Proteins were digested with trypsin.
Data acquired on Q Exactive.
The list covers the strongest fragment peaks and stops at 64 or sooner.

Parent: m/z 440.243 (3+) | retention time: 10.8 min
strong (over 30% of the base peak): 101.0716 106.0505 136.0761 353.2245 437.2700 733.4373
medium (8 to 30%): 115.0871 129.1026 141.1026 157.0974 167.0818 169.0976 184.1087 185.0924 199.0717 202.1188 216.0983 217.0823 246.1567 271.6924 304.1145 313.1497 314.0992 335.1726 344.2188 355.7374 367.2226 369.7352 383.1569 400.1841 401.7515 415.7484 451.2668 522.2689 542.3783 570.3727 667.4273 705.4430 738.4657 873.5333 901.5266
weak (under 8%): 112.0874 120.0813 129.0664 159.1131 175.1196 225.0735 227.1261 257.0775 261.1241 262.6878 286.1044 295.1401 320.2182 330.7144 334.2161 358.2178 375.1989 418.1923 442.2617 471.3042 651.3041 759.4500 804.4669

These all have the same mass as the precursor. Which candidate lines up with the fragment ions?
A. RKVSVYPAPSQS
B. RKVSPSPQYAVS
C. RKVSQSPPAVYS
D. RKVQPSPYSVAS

A, RKVSVYPAPSQS. Matched ions (b and y): 9 for A, 2 for B, 2 for C and 1 for D.

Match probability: 0.99
Matched peaks: 101.0716 is Imm-Q; 106.0505 is y1; 112.0874 is Imm-R-NH3; 136.0761 is Imm-Y; 216.0983 is y2-H2O; 217.0823 is y2-NH3; 295.1401 is int PSQ-H2O; 304.1145 is y3-NH3; 313.1497 is int PSQ; 358.2178 is b6-H2O^2; 367.2226 is b6^2; 400.1841 is y4-H2O; 415.7484 is b7^2; 418.1923 is y4; 442.2617 is b8-H2O^2; 451.2668 is b8^2; 471.3042 is b4; 542.3783 is a5; 570.3727 is b5; 705.4430 is a6; 733.4373 is b6; 873.5333 is a8; 901.5266 is b8